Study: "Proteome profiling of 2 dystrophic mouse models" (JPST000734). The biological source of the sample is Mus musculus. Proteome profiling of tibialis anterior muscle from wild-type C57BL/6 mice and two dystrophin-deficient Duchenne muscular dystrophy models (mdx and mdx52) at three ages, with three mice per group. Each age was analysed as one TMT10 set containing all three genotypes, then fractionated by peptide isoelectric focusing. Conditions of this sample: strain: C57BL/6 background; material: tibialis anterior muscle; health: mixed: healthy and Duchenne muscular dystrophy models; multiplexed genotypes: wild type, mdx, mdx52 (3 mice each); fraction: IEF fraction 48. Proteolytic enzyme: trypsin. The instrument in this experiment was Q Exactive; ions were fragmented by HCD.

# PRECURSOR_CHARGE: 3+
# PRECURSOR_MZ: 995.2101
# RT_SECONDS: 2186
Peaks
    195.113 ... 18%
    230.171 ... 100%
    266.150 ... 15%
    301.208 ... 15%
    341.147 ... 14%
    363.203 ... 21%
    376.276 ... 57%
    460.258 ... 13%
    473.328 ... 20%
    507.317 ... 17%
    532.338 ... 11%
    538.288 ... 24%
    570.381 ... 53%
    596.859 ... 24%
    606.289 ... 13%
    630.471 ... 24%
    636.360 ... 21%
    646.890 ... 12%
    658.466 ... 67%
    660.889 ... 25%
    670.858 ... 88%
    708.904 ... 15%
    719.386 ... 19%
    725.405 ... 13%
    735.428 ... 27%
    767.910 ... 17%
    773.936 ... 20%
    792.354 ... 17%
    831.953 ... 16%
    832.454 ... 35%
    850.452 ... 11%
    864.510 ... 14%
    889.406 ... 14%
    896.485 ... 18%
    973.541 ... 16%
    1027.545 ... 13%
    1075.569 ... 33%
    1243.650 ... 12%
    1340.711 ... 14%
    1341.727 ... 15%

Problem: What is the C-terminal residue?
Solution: Lysine (K).

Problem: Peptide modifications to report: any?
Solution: Modified: yes (a TMT 6/10/11-plex tag on the N-terminus, a TMT 6/10/11-plex tag on K2 and a TMT 6/10/11-plex tag on K22).

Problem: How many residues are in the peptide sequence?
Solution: It contains 22 residues.

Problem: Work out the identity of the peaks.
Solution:
195.113  PP internal
230.171  intact tag
266.150  PPA internal
301.208  b1
341.147  PQD internal
363.203  PPPA internal
376.276  y1
460.258  PPPPA internal
507.317  y2
532.338  b7++
538.288  y7++
596.859  b8++
606.289  PPAPQD internal
630.471  a2
636.360  y3
658.466  b2
660.889  b9++
670.858  y10++
719.386  y11++
725.405  b10++
735.428  y4
767.910  y12++
773.936  b11++
850.452  y5
1075.569  y7
1243.650  y9
1340.711  y10

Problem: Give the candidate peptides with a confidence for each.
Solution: (tmt)-AK(tmt)PPPGGEQEPPPPAPQDVEMK(tmt) (0.99)

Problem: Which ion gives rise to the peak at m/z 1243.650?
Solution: Ion: y9. m/z: 1243.650. Corresponds to the last 9 residues (PAPQDVEMK), charge 1+.

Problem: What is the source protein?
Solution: 26S proteasome non-ATPase regulatory subunit 3 (Psmd3, P14685), residues 15 to 36.

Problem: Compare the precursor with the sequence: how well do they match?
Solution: Compared with the calculated m/z (995.2104), the error amounts to -0.3 ppm.